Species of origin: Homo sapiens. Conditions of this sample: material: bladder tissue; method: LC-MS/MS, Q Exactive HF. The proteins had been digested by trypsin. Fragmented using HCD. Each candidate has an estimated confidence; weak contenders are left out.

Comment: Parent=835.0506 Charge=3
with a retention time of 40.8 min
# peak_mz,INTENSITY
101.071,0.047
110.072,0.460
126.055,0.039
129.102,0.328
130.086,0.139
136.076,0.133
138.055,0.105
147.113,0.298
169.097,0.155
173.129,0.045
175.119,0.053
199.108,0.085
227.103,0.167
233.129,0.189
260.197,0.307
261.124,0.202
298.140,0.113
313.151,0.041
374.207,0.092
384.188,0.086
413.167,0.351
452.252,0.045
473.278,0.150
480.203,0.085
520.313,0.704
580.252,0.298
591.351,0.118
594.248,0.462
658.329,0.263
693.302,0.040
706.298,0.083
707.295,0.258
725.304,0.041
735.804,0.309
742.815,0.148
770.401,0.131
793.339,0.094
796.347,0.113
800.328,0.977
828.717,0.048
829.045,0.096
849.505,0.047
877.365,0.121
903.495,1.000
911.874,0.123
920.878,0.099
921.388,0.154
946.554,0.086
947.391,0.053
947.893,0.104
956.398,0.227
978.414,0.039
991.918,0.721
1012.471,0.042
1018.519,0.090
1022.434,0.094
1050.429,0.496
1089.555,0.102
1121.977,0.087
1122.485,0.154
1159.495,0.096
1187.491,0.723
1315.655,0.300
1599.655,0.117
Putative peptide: YC[Carbamidomethyl]RPESQEHPEADPGSAAPYLK at M+1
Conf.: probable
Not ruled out: none
PTMs: carbamidomethylation on C2
Elemental formula: C108H160N30O37S
Theoretical neutral mass: 2501.1281 Da
Share of listed intensity explained: 87%
Precursor neutral mass: 2502.130 Da (M+1 peak)
Explained peaks: 147.11 is y1; 260.20 is y2; 520.31 is y4; 591.35 is y5; 903.50 is y9; 452.25 is y9++; 1018.52 is y10; 1089.56 is y11; 1315.66 is y13; 658.33 is y13++; 480.20 is b3; 706.30 is b5; 921.39 is b7; 1050.43 is b8; 1187.49 is b9; 594.25 is b9++; 707.30 is b11++; 742.82 is b12++; 1599.66 is b13; 800.33 is b13++; 877.37 is b15++; 920.88 is b16++; 956.40 is b17++; 991.92 is b18++; 1121.98 is b20++; 129.10 is y1-H2O; 130.09 is y1-NH3; 911.87 is b16-H2O++; 947.39 is b17-H2O++; 947.89 is b17-NH3++; 1022.43 is a8; 1159.50 is a9; 828.72 is parent-H2O+++; 829.05 is parent-NH3+++; 169.10 is int(AP); 199.11 is int(PE-CO); 227.10 is int(PE); 233.13 is int(PY-CO); 261.12 is int(PY); 298.14 is int(PEA); 313.15 is int(PGSA); 374.21 is int(PYL); 384.19 is int(PGSAA); 413.17 is int(PEAD); 101.07 is Imm-Q; 110.07 is Imm-H; 136.08 is Imm-Y; 1122.49 is b20++ isotope